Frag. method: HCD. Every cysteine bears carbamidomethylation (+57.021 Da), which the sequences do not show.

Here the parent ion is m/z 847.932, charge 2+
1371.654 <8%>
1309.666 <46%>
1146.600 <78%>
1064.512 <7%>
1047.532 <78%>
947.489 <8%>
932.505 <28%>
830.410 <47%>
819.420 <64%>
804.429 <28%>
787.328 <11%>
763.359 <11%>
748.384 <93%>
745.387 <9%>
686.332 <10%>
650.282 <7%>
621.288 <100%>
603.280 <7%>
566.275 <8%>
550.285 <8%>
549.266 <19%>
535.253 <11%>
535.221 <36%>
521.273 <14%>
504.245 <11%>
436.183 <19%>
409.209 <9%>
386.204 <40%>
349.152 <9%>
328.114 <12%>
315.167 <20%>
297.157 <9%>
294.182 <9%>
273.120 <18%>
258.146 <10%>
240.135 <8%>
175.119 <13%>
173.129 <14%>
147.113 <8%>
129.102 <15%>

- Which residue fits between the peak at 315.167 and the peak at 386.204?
  The gap is 71.037, which matches alanine (A), residue mass 71.037.

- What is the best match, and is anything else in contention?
  1. ISNAYVDLAPTSGTSAK (confident, 99%)

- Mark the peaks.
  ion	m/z
y1	147.113
y6	550.285
y8	748.384
y9	819.420
y10	932.505
y11	1047.532
y12	1146.600
y13	1309.666
b3	315.167
b4	386.204
b5	549.266
b7	763.359
b9	947.489
y1-H2O	129.102
b3-H2O	297.157
a2	173.129
a5	521.273
int(SNA)	273.120
int(NAY)	349.152
int(SNAY)	436.183

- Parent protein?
  Peroxisomal multifunctional enzyme type 2 (HSD17B4, P51659), residues 598 to 614.